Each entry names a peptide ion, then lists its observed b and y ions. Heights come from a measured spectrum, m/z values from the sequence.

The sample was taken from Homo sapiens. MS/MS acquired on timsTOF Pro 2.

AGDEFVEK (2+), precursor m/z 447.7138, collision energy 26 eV
244.0928 40 b3
276.1554 24 y2
375.2238 35 y3
520.2038 31 b5
522.2922 39 y4
651.3348 60 y5
766.3618 89 y6
823.3832 100 y7

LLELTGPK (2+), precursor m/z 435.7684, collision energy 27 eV
227.1754 10 b2
244.1656 5 y2
301.1870 7 y3
402.2347 17 y4
515.3188 47 y5
627.3712 2 b6
644.3614 72 y6
757.4454 100 y7

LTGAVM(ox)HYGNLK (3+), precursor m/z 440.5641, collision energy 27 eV
260.1969 14 y2
374.2398 12 y3
431.2613 29 y4
442.2660 23 b5
489.2473 36 y8^2+
524.7659 62 y9^2+
553.2766 65 y10^2+
594.3246 94 y5
603.8004 100 y11^2+
731.3835 68 y6
878.4189 93 y7
977.4873 10 y8
1060.4880 32 b10

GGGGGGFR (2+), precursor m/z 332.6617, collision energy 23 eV
322.1874 64 y2
379.2088 92 y3
436.2303 80 y4
493.2518 75 y5
550.2732 100 y6

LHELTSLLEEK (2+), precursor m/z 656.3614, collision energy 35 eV
251.1503 66 b2
276.1554 26 y2
380.1928 62 b3
405.1980 39 y3
493.2769 29 b4
518.2820 32 y4
594.3246 52 b5
631.3661 27 y5
681.3566 35 b6
718.3981 44 y6
794.4407 44 b7
819.4458 38 y7
907.5247 41 b8
932.5299 100 y8
1036.5674 41 b9
1061.5725 49 y9
1165.6100 44 b10

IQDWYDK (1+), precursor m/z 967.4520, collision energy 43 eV
357.1768 100 b3
425.2031 51 y3
543.2562 49 b4
611.2824 76 y4
706.3195 80 b5
726.3093 86 y5
821.3464 48 b6
854.3679 91 y6

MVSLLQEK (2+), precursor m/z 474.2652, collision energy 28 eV
231.1162 11 b2
276.1554 4 y2
318.1482 4 b3
404.2140 12 y3
517.2980 19 y4
544.3163 4 b5
630.3821 22 y5
717.4141 100 y6
801.4175 6 b7
816.4825 24 y7

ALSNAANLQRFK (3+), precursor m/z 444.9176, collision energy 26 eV
403.2376 48 y6^2+
450.2823 36 y3
457.2405 16 b5
474.2747 36 y8^2+
528.2776 45 b6
531.2961 67 y9^2+
574.8122 100 y10^2+
578.3409 43 y4
691.4250 41 y5
805.4679 44 y6
876.5050 30 y7
947.5421 30 y8
1061.5851 17 y9

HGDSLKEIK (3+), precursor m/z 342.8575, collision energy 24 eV
260.1969 51 y2
310.1146 52 b3
359.2289 59 y6^2+
384.1878 100 b7^2+
389.2395 92 y3
397.1466 63 b4
440.7298 76 b8^2+
510.2307 88 b5
517.3344 90 y4
630.4185 8 y5
638.3256 40 b6
717.4505 47 y6
767.3682 49 b7

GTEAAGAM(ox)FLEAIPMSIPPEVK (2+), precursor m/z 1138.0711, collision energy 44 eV
288.1190 8 b3
375.2238 3 y3
430.1932 15 b5
487.2147 21 b6
558.2518 8 b7
569.3293 100 y5
682.4134 3 y6
705.2872 18 b8
769.4454 17 y7
852.3557 13 b9
965.4397 3 b10
997.5387 28 y9
1110.6228 10 y10
1165.5194 3 b12
1181.6599 14 y11
1278.6035 23 b13
1310.7024 20 y12
1423.7865 15 y13
1593.7288 16 b16

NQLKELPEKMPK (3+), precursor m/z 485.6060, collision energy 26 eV
243.1088 39 b2
244.1656 76 y2
356.1928 22 b3
363.7109 100 b6^2+
365.2018 89 y6^2+
375.2061 32 y3
412.2372 53 b7^2+
421.7439 67 y7^2+
503.3010 20 y4
540.8060 65 b9^2+
550.3126 54 y9^2+
606.3263 33 b10^2+
606.8547 100 y10^2+
613.3304 47 b5
632.3436 59 y5
670.8840 47 y11^2+
726.4145 46 b6
729.3964 23 y6
842.4804 52 y7
952.5098 11 b8
971.5230 37 y8